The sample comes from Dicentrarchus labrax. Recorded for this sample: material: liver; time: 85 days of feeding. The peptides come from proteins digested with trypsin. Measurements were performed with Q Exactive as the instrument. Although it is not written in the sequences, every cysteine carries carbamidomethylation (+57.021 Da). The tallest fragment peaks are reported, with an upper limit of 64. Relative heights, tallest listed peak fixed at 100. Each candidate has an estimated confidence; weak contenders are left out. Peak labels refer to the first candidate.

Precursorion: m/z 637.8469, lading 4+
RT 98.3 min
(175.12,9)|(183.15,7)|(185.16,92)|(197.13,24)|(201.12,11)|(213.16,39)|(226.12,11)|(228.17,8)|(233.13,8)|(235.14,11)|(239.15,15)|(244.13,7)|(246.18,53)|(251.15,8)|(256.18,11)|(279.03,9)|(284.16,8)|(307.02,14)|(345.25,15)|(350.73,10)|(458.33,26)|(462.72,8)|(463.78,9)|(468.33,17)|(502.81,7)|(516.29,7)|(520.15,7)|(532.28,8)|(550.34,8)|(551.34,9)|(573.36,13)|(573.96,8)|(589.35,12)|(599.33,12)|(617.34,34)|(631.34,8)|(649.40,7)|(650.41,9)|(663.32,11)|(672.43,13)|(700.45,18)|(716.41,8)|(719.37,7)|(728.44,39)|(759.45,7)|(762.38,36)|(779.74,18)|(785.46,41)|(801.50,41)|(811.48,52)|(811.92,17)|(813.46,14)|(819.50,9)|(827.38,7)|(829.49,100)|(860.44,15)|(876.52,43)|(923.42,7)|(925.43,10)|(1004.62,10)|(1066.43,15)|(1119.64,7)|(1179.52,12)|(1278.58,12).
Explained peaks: 829.49 is b7 | 185.16 is a2 | 246.18 is y2 | 811.48 is b7-H2O | 876.52 is y8 | 801.50 is a7 | 213.16 is b2 | 728.44 is b6 | 762.38 is y14++ | 458.33 is y4 | 197.13 is int PV | 700.45 is a6 | 468.33 is b4 | 811.92 is y15++ | 860.44 is y16++ | 345.25 is y3 | 573.36 is y5 | 672.43 is y6 | 256.18 is int VR | 1004.62 is y9 | 819.50 is y7 | 463.78 is b8++ | 228.17 is y2-H2O | 284.16 is int PVS | 573.96 is y16+++ | 1119.64 is y10 | 502.81 is y9++ | 516.29 is int VRPY | 244.13 is int DK
Candidates, best first: {"LVVRPYTPVSSDDDKGFVDLVVK": "99%"}
Calculated mass: 2547.3585 Da | Error: +0.0 ppm | Matched intensity: 65% | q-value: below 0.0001 | Source protein: NADH-cytochrome b5 reductase (LOC127359285, A0A8C4I1R2) | Species: Dicentrarchus labrax | Observed mass: 2547.358 Da | Stretches of unproven order: L1-V2, V3-R4, P5-Y6, S10-D13, V22-K23